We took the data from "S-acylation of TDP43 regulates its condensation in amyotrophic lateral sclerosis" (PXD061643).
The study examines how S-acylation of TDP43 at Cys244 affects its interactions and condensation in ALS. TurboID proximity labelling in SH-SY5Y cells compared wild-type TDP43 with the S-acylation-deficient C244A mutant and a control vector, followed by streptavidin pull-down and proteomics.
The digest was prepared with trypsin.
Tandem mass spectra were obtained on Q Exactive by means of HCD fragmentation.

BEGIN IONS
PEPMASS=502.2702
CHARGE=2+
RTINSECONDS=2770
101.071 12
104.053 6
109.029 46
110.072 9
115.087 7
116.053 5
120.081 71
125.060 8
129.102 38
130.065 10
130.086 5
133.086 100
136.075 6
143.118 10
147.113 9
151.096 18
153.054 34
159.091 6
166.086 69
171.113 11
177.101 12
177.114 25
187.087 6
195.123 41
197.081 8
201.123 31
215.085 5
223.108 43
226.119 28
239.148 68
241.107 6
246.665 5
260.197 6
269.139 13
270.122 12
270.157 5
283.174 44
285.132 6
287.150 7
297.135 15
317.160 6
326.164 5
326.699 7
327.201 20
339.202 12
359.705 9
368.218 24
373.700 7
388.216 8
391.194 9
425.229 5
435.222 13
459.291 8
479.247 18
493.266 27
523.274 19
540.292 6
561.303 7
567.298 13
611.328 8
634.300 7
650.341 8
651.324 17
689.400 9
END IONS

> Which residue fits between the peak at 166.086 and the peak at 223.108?
The gap comes to 57.022. The residue that fits is glycine (G), residue mass 57.021.

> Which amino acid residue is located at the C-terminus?
Phenylalanine, i.e. F.

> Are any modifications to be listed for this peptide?
No modification to report.

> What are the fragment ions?
y1 +F: 166.086
y2 +G: 223.108
y5 +PQL: 561.303
y6 +K: 689.400
b4: 540.292
b2-H2O: 297.135
b3-H2O: 425.229
b5-H2O: 650.341
b5-NH3: 651.324
b5-NH3²⁺: 326.164
a1: 101.071
a2: 287.150
precursor-H2O²⁺: 493.266
PQL internal: 339.202
imm. F: 120.081
imm. W: 159.091

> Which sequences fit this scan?
QWKPQLGF
Posterior probability: 99%
Also possible: nothing close

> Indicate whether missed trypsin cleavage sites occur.
It has none.

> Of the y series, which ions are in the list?
y1, y2, y5 and y6.